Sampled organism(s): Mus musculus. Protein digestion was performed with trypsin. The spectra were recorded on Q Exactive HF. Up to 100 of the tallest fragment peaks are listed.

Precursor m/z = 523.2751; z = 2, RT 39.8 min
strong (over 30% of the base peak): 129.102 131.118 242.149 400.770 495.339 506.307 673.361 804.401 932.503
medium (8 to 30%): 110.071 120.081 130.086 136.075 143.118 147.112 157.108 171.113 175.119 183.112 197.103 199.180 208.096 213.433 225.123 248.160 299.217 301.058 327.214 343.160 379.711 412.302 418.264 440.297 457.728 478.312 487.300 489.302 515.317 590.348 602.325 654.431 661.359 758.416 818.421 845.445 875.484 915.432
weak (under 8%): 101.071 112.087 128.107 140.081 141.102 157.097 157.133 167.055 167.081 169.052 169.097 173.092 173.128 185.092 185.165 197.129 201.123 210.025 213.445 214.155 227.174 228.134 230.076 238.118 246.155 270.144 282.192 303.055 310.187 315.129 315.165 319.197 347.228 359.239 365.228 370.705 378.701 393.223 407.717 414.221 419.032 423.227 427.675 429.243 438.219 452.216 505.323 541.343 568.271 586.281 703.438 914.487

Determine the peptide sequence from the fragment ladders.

The precursor ion (m/z 523.2751, charge 2+) has a neutral mass of 1044.536 Da.

y series, read from the C-terminus, starting from water plus a proton (19.018):
y1 175.119: +156.101 = R
y2 246.155: +71.036 = A
y3 359.239: +113.084 = L/I
y4 487.300: +128.061 = Q
y5 602.325: +115.025 = D
y6 673.361: +71.036 = A
y7 804.401: +131.040 = M
Last y -> MH+ (whole peptide): 241.14 = tentatively L/I + Q, order unknown

Sequence with mass gaps: [241.14 Da]MADQLAR. L stands for leucine or isoleucine, which have the same mass.

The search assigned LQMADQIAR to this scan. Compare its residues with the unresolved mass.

LQ accounts for the 241.14 gap (calc. 241.143).
Its calculated mass is 1044.539 Da, and the precursor gives 1044.536.

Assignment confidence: confident
Peak identities: 101.071 imm Q, 112.087 imm R-17, 157.108 y1-18, 175.119 y1, 214.155 a2, 225.123 b2-17, 242.149 b2, 246.155 y2, 315.129 int. ADQ, 359.239 y3, 457.728 y8-18(2+), 487.300 y4, 602.325 y5, 673.361 y6, 804.401 y7, 915.432 y8-17
Likely co-fragmented peptide: LLSTDPVTAK, charge 2, m/z 522.80; its peaks: 147.112 y1, 227.174 b2, 319.197 y3, 418.264 y4, 515.317 y5, 818.421 y8